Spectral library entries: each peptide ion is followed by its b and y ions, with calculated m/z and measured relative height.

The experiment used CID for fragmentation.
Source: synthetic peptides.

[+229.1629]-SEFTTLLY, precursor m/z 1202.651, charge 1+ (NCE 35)
[
- [908.493, 100] <b6>
- [1021.577, 76] <b7>
- [795.409, 58] <b5>
- [694.361, 24] <b4>
- [593.313, 21] <b3>
- [446.245, 18] <b2>
]

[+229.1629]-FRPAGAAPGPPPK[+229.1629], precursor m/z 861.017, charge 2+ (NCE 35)
[
- [821.508, 100] <y6>
- [829.488, 70] <b6>
- [900.525, 70] <b7>
- [667.434, 62] <y4>
- [1054.599, 40] <b9>
- [1188.694, 28] <y11>
- [570.381, 26] <y3>
- [576.330, 22] <b10²⁺>
- [473.328, 20] <y2>
- [533.340, 20] <b2>
- [1151.652, 17] <b10>
- [376.276, 16] <y1>
- [527.803, 14] <b9²⁺>
- [624.856, 13] <b11²⁺>
- [672.901, 13] <y12²⁺>
- [724.456, 13] <y5>
- [892.545, 10] <y7>
- [701.430, 7] <b4>
- [377.239, 6] <b1>
- [758.451, 5] <b5>
- [1248.705, 5] <b11>
- [450.766, 4] <b7²⁺>
- [997.578, 4] <b8>
- [499.293, 3] <b8²⁺>
- [1020.604, 3] <y9>
- [1344.795, 3] <y12>
- [1345.758, 3] <b12>
- [510.806, 2] <y9²⁺>
- [594.851, 2] <y11²⁺>
- [963.582, 2] <y8>
- [630.393, 1] <b3>
- [1091.641, 1] <y10>
]

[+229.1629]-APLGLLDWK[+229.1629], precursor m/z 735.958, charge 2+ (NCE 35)
[
- [562.355, 100] <y2>
- [909.561, 75] <b7>
- [1170.708, 51] <y8>
- [301.207, 23] <b1>
- [585.858, 16] <y8²⁺>
- [677.382, 13] <y3>
- [790.466, 10] <y4>
- [960.572, 10] <y6>
- [681.450, 8] <b5>
- [376.276, 7] <y1>
- [794.534, 7] <b6>
- [511.344, 6] <b3>
- [568.366, 4] <b4>
- [903.550, 4] <y5>
- [1095.640, 3] <b8>
- [398.260, 2] <b2>
- [1073.656, 2] <y7>
]

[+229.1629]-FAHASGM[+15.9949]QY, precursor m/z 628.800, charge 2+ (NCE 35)
[
- [538.263, 100] <b8²⁺>
- [474.234, 47] <b7²⁺>
- [585.335, 35] <b3>
- [656.372, 32] <b4>
- [947.461, 23] <b7>
- [743.404, 19] <b5>
- [400.716, 15] <b6²⁺>
- [448.276, 15] <b2>
- [672.266, 12] <y6>
- [601.229, 11] <y5>
- [310.140, 10] <y2>
- [800.425, 8] <b6>
- [457.175, 7] <y3>
- [377.239, 5] <b1>
- [809.325, 5] <y7>
- [514.197, 4] <y4>
- [328.690, 2] <b4²⁺>
- [372.206, 2] <b5²⁺>
- [880.362, 2] <y8>
- [440.685, 1] <y8²⁺>
]